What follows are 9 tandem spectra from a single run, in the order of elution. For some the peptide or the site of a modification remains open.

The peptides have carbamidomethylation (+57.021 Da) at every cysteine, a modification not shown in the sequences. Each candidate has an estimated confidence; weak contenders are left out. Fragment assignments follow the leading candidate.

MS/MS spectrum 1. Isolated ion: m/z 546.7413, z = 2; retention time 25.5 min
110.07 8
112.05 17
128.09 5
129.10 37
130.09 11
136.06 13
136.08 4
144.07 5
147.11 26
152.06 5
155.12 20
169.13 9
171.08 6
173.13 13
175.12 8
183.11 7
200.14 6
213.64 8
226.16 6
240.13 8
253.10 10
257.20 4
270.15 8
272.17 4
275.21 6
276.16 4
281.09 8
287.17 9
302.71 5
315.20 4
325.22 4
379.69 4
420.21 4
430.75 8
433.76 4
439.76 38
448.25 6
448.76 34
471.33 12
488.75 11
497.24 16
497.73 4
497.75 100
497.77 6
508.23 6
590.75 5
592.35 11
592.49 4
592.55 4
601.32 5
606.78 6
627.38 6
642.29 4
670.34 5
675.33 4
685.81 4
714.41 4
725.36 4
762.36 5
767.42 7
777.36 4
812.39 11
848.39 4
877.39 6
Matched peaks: 147.11 is y1 +K; 275.21 is y2 +K; 471.33 is y4 +PV; 725.36 is y6 +SS(+79.97); 812.39 is y7 +S; 281.09 is b2 +S(+79.97)L; 129.10 is y1-H2O; 130.09 is y1-NH3; 257.20 is y2-H2O; 627.38 is y6-H3PO4; 714.41 is y7-H3PO4; 183.11 is b2-H3PO4; 270.15 is b3-H3PO4; 848.39 is b8-H3PO4; 253.10 is a2; 497.75 is parent-H3PO4^2+; 325.22 is int PVK
Suggested sequence: S(+79.97)LSSS(+79.97)PVKK - 60% or S(+79.97)LSS(+79.97)SPVKK - 35%

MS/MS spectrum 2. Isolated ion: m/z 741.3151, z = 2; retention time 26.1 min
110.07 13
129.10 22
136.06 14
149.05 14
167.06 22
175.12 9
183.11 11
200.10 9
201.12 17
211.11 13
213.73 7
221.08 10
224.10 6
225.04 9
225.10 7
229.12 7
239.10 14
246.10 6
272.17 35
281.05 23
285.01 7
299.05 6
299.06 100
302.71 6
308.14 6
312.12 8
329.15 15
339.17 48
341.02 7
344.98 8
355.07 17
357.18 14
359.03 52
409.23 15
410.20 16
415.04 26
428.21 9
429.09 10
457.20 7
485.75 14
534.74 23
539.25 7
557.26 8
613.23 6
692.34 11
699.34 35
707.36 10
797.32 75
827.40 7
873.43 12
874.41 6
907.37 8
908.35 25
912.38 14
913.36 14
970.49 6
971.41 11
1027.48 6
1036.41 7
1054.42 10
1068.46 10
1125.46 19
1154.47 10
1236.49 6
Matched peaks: 175.12 is y1 +R; 272.17 is y2 +P; 613.23 is y5 +SSS(+79.97); 797.32 is y7 +PS; 1054.42 is y9 +EQ; 1125.46 is y10 +A; 229.12 is b2 +EV; 357.18 is b3 +Q; 428.21 is b4 +A; 557.26 is b5 +E; 699.34 is y7-H3PO4; 827.40 is y8-H3PO4; 907.37 is y8-H2O; 908.35 is y8-NH3; 1036.41 is y9-H2O; 1027.48 is y10-H3PO4; 1236.49 is y11-NH3; 211.11 is b2-H2O; 339.17 is b3-H2O; 410.20 is b4-H2O; 539.25 is b5-H2O; 201.12 is a2; 329.15 is int QAE; 457.20 is int QAEQ
Suggested sequence: EVQAEQPSSSS(+79.97)PR - 85% or EVQAEQPSSS(+79.97)SPR - 15%

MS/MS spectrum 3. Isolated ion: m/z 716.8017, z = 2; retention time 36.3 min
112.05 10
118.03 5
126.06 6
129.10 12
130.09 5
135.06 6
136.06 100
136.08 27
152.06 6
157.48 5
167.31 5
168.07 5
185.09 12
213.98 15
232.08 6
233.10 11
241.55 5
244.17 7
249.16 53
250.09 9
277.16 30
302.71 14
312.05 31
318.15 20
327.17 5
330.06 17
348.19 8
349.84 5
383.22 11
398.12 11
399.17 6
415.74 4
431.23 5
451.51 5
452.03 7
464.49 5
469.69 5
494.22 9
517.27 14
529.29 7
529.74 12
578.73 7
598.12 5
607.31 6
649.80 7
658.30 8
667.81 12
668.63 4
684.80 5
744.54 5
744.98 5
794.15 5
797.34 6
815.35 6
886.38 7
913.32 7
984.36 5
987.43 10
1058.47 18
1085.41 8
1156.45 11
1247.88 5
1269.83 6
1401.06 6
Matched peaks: 383.22 is y3 +HAR; 913.32 is y7; 984.36 is y8 +A; 1085.41 is y9 +T; 1156.45 is y10 +A; 578.73 is y10^2+; 277.16 is b2 +YL; 348.19 is b3 +A; 815.35 is y7-H3PO4; 886.38 is y8-H3PO4; 987.43 is y9-H3PO4; 494.22 is y9-H3PO4^2+; 1058.47 is y10-H3PO4; 529.74 is y10-H3PO4^2+; 431.23 is b4-H2O; 249.16 is a2; 667.81 is parent-H3PO4^2+; 684.80 is parent-CH4SO^2+; 136.08 is imm Y
Suggested sequence: YLATAS(+79.97)TM(+15.99)DHAR - 45% or YLATAST(+79.97)M(+15.99)DHAR - 45%

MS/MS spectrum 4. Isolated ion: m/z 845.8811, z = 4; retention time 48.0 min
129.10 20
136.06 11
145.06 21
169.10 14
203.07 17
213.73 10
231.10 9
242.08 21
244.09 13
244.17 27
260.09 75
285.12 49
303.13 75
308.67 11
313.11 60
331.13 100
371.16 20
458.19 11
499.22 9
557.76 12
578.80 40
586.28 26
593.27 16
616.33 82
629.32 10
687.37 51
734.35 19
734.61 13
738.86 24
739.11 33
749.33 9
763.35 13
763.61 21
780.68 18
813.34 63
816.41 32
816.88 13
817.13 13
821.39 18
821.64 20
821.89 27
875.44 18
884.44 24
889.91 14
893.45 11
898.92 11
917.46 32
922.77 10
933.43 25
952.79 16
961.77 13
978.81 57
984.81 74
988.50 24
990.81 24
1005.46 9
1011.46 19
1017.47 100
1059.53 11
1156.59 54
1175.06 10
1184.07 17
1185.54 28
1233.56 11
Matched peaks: 244.17 is y2 +PK; 616.33 is y6; 308.67 is y6^2+; 687.37 is y7 +A; 816.41 is y8 +E; 917.46 is y9 +T; 988.50 is y10 +A; 1059.53 is y11 +A; 1156.59 is y12 +P; 578.80 is y12^2+; 629.32 is y13^2+ +T; 933.43 is y18^2+; 1017.47 is y31^3+; 203.07 is b2 +SD; 260.09 is b3 +G; 331.13 is b4 +A; 499.22 is b6 +PA; 129.10 is y1-H2O; 884.44 is y18-H3PO4^2+; 1184.07 is y25-H3PO4^2+; 242.08 is b3-H2O; 313.11 is b4-H2O; 749.33 is b17-H2O^2+; 303.13 is a4; 821.39 is parent-H3PO4^4+; 145.06 is int GS; 169.10 is int AP; 231.10 is int ET; 244.09 is int DGA; 371.16 is int PASD; 458.19 is int PASDS; 586.28 is int PASDSK; 821.64 is parent-H3PO4^4+ 13C; 821.89 is parent-H3PO4^4+ 13C2
Suggested sequence: SDGAPASDSKPGSSEAAPSS(+79.97)KETPAATEAPSSTPK - 30% or SDGAPASDSKPGSSEAAPS(+79.97)SKETPAATEAPSSTPK - 30% or SDGAPASDSKPGSSEAAPSSKET(+79.97)PAATEAPSSTPK - 10% or SDGAPASDSKPGSS(+79.97)EAAPSSKETPAATEAPSSTPK - 10%

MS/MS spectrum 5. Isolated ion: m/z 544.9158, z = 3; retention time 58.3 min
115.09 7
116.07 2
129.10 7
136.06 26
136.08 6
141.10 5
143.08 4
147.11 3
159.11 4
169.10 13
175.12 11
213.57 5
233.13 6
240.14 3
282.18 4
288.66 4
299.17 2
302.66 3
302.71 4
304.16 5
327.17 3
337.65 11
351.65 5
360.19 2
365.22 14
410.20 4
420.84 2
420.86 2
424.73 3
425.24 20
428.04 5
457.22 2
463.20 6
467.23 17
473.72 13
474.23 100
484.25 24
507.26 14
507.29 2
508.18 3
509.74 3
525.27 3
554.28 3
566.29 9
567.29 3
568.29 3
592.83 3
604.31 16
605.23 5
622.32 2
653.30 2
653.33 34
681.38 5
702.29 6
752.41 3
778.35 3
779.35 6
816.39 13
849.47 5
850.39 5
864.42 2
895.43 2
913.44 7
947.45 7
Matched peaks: 175.12 is y1 +R; 304.16 is y2 +E; 467.23 is y3 +Y; 566.29 is y4 +V; 653.33 is y5 +S; 327.17 is y5^2+; 816.39 is y6 +Y; 913.44 is y7 +P; 457.22 is y7^2+; 554.28 is y9^2+ +PP; 895.43 is y7-H2O; 508.18 is b4-H2O; 525.27 is b5-H3PO4; 605.23 is b5-H2O; 622.32 is b6-H3PO4; 702.29 is b6-H2O; 351.65 is b6-H2O^2+; 360.19 is b7-H3PO4^2+; 136.08 is imm Y
Suggested sequence: ESKT(+79.97)PPPYSVYER - 65% or ES(+79.97)KTPPPYSVYER - 30%

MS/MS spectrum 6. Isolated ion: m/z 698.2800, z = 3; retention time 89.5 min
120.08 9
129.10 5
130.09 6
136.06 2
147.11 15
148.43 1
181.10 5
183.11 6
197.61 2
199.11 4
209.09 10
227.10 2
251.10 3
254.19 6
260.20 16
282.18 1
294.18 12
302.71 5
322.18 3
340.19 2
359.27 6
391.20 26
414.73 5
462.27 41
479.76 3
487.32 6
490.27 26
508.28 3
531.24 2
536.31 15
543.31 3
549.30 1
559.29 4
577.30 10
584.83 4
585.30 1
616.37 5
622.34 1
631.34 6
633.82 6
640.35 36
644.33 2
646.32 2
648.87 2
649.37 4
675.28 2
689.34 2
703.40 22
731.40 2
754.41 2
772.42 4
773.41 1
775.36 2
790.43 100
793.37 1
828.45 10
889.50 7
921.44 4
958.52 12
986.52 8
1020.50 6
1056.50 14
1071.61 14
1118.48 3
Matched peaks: 147.11 is y1 +K; 260.20 is y2 +I; 543.31 is y5 +PEG; 731.40 is y7 +ST; 828.45 is y8 +P; 414.73 is y8^2+; 129.10 is y1-H2O; 130.09 is y1-NH3; 120.08 is imm F
Suggested sequence: DSESSNDDTS(+79.97)FPSTPEGIK - 40% or DSES(+79.97)SNDDTSFPSTPEGIK - 15% or DSESSNDDT(+79.97)SFPSTPEGIK - 10% or DSESS(+79.97)NDDTSFPSTPEGIK - 10%

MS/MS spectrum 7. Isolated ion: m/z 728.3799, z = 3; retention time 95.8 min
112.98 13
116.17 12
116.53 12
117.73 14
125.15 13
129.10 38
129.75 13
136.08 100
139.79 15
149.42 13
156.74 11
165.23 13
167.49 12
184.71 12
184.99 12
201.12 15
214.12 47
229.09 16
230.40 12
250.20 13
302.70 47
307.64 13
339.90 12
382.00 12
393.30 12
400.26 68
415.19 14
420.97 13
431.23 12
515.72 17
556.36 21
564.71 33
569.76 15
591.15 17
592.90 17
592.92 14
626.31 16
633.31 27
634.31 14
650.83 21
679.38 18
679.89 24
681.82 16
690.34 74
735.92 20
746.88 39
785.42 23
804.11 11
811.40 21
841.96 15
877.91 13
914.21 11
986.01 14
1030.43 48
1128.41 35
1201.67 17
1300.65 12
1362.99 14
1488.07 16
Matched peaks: 400.26 is y4; 556.36 is y5 +R; 214.12 is b2 +VN; 415.19 is b4 +NS; 785.42 is b8; 129.10 is y1-H2O; 1201.67 is y11-H3PO4; 679.38 is y13-H3PO4^2+; 735.92 is y14-H3PO4^2+; 136.08 is imm Y; 679.89 is y13-H3PO4^2+ 13C
Suggested sequence: VNNSSLIGVGYT(+79.97)QTLRPGVK - 50% or VNNSSLIGVGYTQT(+79.97)LRPGVK - 40%

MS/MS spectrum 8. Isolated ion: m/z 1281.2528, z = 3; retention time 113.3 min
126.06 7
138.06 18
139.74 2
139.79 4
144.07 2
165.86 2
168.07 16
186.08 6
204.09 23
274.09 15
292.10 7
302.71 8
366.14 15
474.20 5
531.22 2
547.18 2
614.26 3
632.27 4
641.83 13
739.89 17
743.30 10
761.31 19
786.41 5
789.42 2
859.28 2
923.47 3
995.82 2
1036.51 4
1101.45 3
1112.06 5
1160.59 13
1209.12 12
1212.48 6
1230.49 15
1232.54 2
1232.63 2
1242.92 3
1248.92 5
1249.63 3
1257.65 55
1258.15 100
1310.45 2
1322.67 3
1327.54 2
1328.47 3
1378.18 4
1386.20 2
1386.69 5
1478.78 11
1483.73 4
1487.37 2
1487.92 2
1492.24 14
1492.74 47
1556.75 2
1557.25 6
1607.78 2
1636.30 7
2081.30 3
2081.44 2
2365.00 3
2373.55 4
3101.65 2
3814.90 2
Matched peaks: 786.41 is y7; 923.47 is y8 +H; 641.83 is y11^2+ +PVY; 1478.78 is y13 +PV; 739.89 is y13^2+; 789.42 is y14^2+ +V; 1112.06 is y19^2+; 1160.59 is y20^2+ +P; 1209.12 is y21^2+ +P; 1257.65 is y22^2+ +P; 1386.20 is y24^2+ +QE; 1492.24 is y26^2+ +PD; 1556.75 is y27^2+ +E; 859.28 is b8; 1328.47 is b12; 1483.73 is y26-NH3^2+; 474.20 is b5-H3PO4; 531.22 is b6-H3PO4; 632.27 is b7-H3PO4; 761.31 is b8-H3PO4; 1101.45 is b11-H3PO4; 1230.49 is b12-H3PO4; 1310.45 is b12-H2O; 1327.54 is b13-H3PO4; 1258.15 is y22^2+ 13C; 1386.69 is y24^2+ 13C; 1557.25 is y27^2+ 13C
Suggested sequence: AS(+79.97)FGEGTEPDQEPPPPYQEQVPVPVYHPTPSQTR - 85%

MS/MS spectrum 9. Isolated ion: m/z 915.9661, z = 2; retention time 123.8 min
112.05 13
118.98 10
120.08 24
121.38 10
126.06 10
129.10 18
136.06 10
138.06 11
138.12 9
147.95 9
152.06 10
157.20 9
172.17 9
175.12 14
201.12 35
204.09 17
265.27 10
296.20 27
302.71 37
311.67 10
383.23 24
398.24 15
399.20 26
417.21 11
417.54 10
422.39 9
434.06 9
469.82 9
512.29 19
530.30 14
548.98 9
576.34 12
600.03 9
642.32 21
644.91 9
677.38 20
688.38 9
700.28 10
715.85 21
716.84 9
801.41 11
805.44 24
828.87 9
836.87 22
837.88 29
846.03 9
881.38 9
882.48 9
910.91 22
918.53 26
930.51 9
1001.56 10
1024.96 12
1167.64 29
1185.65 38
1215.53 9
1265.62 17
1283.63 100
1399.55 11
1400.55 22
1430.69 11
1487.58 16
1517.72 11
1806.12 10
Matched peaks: 576.34 is y6; 677.38 is y7 +T; 805.44 is y8 +Q; 918.53 is y9 +L; 1283.63 is y12 +PST(+79.97); 642.32 is y12^2+; 1430.69 is y13 +F; 715.85 is y13^2+; 1517.72 is y14 +S; 201.12 is b2 +VT; 129.10 is y1-H2O; 1001.56 is y10-H3PO4; 1185.65 is y12-H3PO4; 1265.62 is y12-H2O; 296.20 is b3-H2O; 383.23 is b4-H2O; 530.30 is b5-H2O; 120.08 is imm F
Suggested sequence: VTLSFPST(+79.97)LQTGTGTLK - 90% or VTLSFPS(+79.97)TLQTGTGTLK - 10%

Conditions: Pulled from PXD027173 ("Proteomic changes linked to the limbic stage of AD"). The sample analysed here came from Homo sapiens. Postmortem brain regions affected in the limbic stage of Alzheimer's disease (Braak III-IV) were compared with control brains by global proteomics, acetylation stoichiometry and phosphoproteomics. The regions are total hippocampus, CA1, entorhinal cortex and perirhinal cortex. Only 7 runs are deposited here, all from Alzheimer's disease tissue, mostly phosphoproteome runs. Recorded for this sample: material: brain tissue, hippocampal formation; clinical group: Alzheimer's disease (Braak stage III-IV); extract: Fe(III)-IMAC phosphopeptide enrichment. The proteins underwent trypsin digestion. The fragmentation method was HCD, and the measurements were made on Q Exactive HF.